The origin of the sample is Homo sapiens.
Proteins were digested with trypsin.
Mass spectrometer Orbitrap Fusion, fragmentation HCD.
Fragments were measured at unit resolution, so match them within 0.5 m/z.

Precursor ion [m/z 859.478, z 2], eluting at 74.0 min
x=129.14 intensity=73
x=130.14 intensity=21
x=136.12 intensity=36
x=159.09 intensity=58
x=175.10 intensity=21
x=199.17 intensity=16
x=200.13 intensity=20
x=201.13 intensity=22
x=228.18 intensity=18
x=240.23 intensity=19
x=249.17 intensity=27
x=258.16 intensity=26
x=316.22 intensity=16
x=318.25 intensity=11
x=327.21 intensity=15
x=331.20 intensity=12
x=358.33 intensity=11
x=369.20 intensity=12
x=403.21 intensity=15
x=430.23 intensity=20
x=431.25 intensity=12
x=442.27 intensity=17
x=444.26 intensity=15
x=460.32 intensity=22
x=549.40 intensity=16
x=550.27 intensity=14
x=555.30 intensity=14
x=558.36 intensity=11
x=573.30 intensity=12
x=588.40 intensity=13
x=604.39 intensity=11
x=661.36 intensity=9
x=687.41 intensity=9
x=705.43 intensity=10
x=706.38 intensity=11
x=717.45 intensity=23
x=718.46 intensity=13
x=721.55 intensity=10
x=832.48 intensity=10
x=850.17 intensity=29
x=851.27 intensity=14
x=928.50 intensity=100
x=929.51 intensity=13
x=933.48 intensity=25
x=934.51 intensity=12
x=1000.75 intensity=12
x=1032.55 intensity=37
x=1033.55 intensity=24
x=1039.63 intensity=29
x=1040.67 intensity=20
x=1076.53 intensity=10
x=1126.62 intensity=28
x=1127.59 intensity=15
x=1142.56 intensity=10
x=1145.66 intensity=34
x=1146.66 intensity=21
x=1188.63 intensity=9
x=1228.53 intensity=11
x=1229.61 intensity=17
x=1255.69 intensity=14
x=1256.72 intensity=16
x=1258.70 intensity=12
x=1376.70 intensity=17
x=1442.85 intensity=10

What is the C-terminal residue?
Arginine [R].

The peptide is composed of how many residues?
Number of residues: 16.

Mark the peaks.
175.10  y1
604.39  y5
717.45  y6
832.48  y7
933.48  y8
1032.55  y9
1145.66  y10
1258.70  y11
687.41  y12 2+
159.09  b2
460.32  b5
573.30  b6
228.18  b3-H2O
327.21  b4-H2O
442.27  b5-H2O
555.30  b6-H2O
718.46  y6 isotope
934.51  y8 isotope
1033.55  y9 isotope
1146.66  y10 isotope

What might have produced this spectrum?
1) TGSVDIIVTDLPFGKR	firm, 99%

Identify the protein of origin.
tRNA (guanine(6)-N(2))-methyltransferase THUMP3 (THUMPD3, Q9BV44), residues 397 to 412.

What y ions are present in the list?
y1, y5, y6, y7, y8, y9, y10, y11 and y12.